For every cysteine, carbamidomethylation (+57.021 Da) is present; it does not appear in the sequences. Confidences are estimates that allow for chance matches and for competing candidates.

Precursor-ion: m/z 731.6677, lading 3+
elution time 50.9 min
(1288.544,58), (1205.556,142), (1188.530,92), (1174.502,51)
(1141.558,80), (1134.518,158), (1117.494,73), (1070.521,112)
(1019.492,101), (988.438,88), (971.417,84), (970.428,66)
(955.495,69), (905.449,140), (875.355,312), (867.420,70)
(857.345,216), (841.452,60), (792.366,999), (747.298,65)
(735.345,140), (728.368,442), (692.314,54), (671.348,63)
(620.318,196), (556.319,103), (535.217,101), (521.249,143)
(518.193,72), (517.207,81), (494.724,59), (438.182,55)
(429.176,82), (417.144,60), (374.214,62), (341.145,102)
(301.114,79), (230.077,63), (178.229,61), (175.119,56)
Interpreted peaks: 175.119 is y1 | 230.077 is internal DN | 301.114 is internal ADN | 341.145 is internal PDQ | 374.214 is y3 | 417.144 is b4-NH3 | 517.207 is b5-H2O | 518.193 is b5-NH3 | 521.249 is y4 | 535.217 is b5 | 556.319 is y5-CH4SO | 620.318 is y5 | 671.348 is y6-CH4SO | 728.368 is y7-CH4SO | 735.345 is y6 | 747.298 is b7 | 792.366 is y7 | 841.452 is y8-CH4SO | 857.345 is b8-H2O | 875.355 is b8 | 905.449 is y8 | 955.495 is y9-CH4SO | 970.428 is b9-H2O | 971.417 is b9-NH3 | 988.438 is b9 | 1019.492 is y9 | 1070.521 is y10-CH4SO | 1117.494 is y10-NH3 | 1134.518 is y10 | 1141.558 is y11-CH4SO | 1174.502 is b11 | 1188.530 is y11-NH3 | 1205.556 is y11 | 1288.544 is b12
Top hit: QTGM[+15.9949]TPDQIADNLGDVM[+15.9949]QAR 99%
Formula: C87H145N27O35S2; Precursor mass error: -1.1 ppm; Order not fixed by the main ion series: Q1-T5, P6-D7, Q18-A19

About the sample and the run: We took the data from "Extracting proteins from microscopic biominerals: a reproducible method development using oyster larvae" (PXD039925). The sample was prepared from Magallana hongkongensis. Sample conditions: material: larval shell; time: larva. The digesting enzyme was trypsin. Data were collected with HCD fragmentation on Orbitrap Fusion Lumos.